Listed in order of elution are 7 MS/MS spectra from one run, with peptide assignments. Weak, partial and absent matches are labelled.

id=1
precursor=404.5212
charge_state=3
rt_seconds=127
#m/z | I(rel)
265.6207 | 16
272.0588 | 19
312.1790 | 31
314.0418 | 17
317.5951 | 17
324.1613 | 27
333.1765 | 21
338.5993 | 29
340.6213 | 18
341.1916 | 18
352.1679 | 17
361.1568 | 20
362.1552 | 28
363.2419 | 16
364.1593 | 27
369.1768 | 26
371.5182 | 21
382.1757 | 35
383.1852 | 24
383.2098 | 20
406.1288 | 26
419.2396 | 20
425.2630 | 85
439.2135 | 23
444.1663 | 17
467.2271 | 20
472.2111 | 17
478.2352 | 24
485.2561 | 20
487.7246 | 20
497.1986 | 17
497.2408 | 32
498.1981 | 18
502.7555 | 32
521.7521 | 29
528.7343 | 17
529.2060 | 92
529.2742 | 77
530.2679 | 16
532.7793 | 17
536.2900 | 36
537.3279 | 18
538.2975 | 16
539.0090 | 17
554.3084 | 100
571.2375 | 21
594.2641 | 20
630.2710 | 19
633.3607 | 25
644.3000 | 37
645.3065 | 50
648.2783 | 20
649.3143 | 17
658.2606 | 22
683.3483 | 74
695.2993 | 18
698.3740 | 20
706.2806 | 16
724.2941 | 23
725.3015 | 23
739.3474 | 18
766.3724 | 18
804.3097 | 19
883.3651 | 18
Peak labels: 312.1790 = y2; 425.2630 = y3; 554.3084 = y4; 683.3483 = y5; 382.1757 = b4; 529.2060 = b5; 658.2606 = b6; 536.2900 = y4-H2O; 333.1765 = y5-H2O^2+; 364.1593 = b4-H2O; 883.3651 = b8-NH3; 406.1288 = int(M[Oxidation]EE)
Candidate: QAAE[Dehydrated]M[Oxidation]EELHR
Probability correct: 80%

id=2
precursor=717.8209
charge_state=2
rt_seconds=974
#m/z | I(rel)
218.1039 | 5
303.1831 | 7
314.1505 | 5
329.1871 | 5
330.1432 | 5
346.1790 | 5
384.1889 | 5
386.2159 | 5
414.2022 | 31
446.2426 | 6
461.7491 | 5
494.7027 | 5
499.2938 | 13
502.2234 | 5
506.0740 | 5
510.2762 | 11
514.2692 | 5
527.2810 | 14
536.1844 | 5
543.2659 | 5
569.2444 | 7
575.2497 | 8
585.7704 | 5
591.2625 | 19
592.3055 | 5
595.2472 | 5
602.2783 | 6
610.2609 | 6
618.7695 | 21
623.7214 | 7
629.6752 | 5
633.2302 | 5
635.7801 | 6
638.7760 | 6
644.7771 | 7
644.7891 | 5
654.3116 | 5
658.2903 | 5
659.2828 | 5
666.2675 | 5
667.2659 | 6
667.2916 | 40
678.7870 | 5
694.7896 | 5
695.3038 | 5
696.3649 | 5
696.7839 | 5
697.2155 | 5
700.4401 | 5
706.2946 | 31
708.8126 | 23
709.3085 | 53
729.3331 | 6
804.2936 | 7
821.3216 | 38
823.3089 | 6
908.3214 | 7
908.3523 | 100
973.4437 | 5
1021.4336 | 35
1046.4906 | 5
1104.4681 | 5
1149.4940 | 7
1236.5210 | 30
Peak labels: 303.1831 = y2; 591.2625 = y4; 706.2946 = y5; 821.3216 = y6; 908.3523 = y7; 1021.4336 = y8; 1149.4940 = y9; 575.2497 = y9^2+; 1236.5210 = y10; 618.7695 = y10^2+; 667.2916 = y11^2+; 414.2022 = b4; 527.2810 = b5; 729.3331 = b7; 644.7771 = b11^2+; 804.2936 = y6-NH3; 502.2234 = y8-H2O^2+; 610.2609 = y10-NH3^2+; 658.2903 = y11-H2O^2+; 635.7801 = b11-H2O^2+; 708.8126 = p-H2O^2+; 709.3085 = p-NH3^2+
Candidate: TPSQLSDN[Deamidated]NC[Propionamide]RQ
Probability correct: 98%
Calculated mass: 1433.6205 Da; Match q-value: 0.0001; Residues whose order the peaks leave open: N9-C10

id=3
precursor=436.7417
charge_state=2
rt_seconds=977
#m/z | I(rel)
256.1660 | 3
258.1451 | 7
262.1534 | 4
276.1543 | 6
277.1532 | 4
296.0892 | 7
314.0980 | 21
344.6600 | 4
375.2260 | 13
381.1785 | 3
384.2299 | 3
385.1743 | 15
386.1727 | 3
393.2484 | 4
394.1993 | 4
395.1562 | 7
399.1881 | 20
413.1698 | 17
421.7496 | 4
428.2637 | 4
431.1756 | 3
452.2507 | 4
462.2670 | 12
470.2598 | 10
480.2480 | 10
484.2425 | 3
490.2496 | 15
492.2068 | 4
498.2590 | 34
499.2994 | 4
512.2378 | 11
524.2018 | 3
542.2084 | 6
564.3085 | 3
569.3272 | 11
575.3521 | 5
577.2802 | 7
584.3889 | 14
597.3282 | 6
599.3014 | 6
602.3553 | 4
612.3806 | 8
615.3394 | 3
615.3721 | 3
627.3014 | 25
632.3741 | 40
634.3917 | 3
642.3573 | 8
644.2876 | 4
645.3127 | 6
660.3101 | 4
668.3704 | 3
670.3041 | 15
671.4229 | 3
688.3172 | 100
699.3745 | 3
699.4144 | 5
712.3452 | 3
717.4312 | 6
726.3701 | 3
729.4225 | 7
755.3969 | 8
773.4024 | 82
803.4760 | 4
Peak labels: 276.1543 = y2; 375.2260 = y3; 490.2496 = y4; 577.2802 = y5; 660.3101 = y6; 773.4024 = y7; 498.2590 = b5; 597.3282 = b6; 726.3701 = b7; 258.1451 = y2-H2O; 755.3969 = y7-H2O; 480.2480 = b5-H2O; 470.2598 = a5; 569.3272 = a6; 399.1881 = int(LT[Dehydrated]SD); 431.1756 = int(SDVE)
Candidate: VLT[Dehydrated]SDVEK
Probability correct: 85%
Calculated mass: 871.4651 Da; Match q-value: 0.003; Residues whose order the peaks leave open: none

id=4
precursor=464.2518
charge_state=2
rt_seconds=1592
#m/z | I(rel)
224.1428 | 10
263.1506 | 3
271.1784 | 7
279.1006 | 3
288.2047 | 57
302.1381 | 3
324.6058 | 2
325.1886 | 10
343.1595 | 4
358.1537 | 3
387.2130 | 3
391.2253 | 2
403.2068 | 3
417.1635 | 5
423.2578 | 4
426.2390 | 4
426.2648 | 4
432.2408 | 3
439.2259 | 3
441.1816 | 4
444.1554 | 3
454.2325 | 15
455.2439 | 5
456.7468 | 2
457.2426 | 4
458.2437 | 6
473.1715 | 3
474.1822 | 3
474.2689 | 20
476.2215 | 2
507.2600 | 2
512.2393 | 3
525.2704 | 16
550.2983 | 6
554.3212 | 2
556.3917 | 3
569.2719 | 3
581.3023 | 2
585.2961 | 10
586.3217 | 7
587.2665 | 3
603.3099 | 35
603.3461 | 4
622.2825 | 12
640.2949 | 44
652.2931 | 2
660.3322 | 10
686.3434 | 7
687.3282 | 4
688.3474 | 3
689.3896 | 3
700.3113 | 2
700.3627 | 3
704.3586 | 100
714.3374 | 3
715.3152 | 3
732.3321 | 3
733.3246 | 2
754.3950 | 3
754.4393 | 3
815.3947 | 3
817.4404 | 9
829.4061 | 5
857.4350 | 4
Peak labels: nothing assigned
Candidate: none found

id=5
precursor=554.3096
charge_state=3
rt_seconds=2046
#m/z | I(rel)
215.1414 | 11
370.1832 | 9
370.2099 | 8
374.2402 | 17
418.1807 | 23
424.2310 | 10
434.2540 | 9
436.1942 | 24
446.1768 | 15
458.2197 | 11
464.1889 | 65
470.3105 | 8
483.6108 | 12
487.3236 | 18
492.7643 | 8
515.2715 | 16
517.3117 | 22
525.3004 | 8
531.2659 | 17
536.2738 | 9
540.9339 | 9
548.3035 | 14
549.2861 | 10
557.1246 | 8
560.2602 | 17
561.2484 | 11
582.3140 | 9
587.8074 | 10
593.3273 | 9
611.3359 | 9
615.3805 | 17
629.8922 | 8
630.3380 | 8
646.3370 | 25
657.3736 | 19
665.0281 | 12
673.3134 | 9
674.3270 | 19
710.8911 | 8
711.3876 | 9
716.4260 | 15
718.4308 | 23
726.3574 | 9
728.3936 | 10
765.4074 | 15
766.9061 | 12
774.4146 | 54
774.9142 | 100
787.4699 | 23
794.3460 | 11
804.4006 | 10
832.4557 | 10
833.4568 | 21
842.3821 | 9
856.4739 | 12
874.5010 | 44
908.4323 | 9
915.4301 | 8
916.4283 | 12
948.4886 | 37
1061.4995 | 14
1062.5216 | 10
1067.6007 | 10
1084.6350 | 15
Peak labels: 374.2402 = y3; 487.3236 = y4; 615.3805 = y5; 716.4260 = y6; 787.4699 = y7; 874.5010 = y8; 1084.6350 = y10; 774.4146 = y14^2+; 674.3270 = b6; 1067.6007 = y10-NH3; 765.4074 = y14-H2O^2+; 548.3035 = p-H2O^3+; 370.2099 = int(QIQ); 464.1889 = int(QQ[Ammonia-loss]SH); 774.9142 = y14^2+ M+1
Candidate: LQQ[Ammonia-loss]SHPLSATQIQVK
Probability correct: 35%
Alternatives: LQ[Ammonia-loss]QSHPLSATQIQVK - 35%

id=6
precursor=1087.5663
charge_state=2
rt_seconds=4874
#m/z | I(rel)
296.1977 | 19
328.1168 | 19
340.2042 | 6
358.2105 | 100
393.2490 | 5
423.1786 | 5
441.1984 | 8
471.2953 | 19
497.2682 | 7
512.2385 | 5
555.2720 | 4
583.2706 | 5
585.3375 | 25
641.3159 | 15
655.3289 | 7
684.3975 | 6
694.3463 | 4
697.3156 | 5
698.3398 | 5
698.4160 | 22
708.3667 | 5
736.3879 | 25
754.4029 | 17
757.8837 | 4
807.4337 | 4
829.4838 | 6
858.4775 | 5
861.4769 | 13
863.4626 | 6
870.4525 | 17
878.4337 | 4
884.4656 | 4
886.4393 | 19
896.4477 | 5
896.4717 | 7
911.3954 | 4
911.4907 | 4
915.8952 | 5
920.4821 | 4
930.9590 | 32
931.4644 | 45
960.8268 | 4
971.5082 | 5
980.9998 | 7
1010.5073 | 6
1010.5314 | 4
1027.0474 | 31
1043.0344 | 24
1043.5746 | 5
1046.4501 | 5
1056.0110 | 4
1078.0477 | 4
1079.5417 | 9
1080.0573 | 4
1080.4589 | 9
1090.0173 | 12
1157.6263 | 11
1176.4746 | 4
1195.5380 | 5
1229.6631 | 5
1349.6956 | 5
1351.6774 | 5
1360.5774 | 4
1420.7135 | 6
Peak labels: nothing assigned
Candidate: none found

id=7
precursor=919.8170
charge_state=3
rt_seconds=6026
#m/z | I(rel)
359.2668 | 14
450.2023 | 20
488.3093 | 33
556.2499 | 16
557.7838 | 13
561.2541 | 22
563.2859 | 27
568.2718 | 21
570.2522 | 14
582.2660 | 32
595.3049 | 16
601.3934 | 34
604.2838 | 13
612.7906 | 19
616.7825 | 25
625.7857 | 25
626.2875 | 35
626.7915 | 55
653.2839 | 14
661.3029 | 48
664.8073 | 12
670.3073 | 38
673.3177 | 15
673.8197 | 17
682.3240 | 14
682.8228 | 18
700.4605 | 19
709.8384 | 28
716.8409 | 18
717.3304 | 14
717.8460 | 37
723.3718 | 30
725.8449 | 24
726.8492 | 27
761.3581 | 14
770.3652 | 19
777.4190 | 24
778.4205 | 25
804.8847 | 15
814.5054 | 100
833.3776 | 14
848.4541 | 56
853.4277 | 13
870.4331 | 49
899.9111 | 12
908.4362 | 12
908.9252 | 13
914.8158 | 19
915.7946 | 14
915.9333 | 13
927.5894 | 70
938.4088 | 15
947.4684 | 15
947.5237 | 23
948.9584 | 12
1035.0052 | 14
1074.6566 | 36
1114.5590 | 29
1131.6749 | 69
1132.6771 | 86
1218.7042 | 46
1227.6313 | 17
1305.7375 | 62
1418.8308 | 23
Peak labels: 359.2668 = y3; 488.3093 = y4; 601.3934 = y5; 700.4605 = y6; 814.5054 = y7; 927.5894 = y8; 1074.6566 = y9; 1131.6749 = y10; 1218.7042 = y11; 1305.7375 = y12; 1418.8308 = y13; 938.4088 = b9; 570.2522 = b11^2+; 626.7915 = b12^2+; 670.3073 = b13^2+; 726.8492 = b14^2+; 770.3652 = b15^2+; 915.9333 = b18^2+; 661.3029 = b13-H2O^2+; 717.8460 = b14-H2O^2+; 761.3581 = b15-H2O^2+; 804.8847 = b16-H2O^2+; 1132.6771 = y10 M+1
Candidate: GASIAHC[Propionamide]P[Oxidation]NSNLSLSSGFLNVLEVLK
Probability correct: 60%
Alternatives: GASIAH[Oxidation]C[Propionamide]PNSNLSLSSGFLNVLEVLK - 15%

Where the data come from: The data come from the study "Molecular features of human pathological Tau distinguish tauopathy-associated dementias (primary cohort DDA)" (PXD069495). The sample was prepared from Homo sapiens. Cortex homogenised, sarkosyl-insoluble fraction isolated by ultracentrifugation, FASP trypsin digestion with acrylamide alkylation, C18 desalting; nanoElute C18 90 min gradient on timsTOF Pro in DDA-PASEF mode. Recorded for this sample: material: cerebral cortex; clinical group: chronic traumatic encephalopathy; extract: sarkosyl-insoluble fraction. Enzyme: trypsin. Measured on timsTOF Pro.